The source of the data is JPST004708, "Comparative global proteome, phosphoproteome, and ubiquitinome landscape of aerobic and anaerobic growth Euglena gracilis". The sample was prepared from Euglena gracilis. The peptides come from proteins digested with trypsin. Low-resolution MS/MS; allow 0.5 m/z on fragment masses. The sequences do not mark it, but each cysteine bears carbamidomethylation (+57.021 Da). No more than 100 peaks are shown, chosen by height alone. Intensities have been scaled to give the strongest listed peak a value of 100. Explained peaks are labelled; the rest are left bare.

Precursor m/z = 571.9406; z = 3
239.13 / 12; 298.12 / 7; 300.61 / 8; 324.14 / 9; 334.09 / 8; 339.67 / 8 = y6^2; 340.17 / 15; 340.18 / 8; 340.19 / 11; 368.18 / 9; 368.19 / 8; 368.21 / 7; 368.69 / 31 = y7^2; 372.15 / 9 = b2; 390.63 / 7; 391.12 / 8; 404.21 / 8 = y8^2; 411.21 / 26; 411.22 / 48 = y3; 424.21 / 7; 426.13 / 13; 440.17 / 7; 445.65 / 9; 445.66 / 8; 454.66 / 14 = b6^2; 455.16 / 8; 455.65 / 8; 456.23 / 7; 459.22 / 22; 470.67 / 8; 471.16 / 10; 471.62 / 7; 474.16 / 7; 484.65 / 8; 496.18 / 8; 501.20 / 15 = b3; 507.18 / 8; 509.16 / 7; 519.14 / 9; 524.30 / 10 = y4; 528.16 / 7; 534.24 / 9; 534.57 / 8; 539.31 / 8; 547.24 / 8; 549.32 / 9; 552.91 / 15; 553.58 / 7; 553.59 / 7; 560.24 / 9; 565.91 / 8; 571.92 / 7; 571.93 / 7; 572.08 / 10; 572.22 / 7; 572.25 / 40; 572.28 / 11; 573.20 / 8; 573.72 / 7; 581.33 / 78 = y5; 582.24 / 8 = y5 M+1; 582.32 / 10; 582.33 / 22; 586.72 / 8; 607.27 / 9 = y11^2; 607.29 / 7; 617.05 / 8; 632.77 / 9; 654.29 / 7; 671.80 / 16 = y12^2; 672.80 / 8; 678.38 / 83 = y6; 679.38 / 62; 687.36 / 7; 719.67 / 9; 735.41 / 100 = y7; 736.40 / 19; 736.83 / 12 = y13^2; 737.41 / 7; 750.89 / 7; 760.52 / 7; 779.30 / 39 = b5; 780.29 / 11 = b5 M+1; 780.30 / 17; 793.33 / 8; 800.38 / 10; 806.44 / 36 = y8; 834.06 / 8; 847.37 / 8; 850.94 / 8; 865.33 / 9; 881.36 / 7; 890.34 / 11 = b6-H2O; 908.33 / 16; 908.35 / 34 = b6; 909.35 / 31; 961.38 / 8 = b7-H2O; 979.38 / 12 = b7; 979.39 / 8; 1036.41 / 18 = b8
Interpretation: K[GG]EEYDEAGPGIVHR (firm, 99%)
Mass error: -6.9 ppm
Bonds covered: 10 of 13
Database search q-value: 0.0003
From protein: Actin (O65204)
Position in protein: 361-374
Measured neutral mass: 1712.800 Da
Residues the ladder does not order: Y4-D5, V12-R14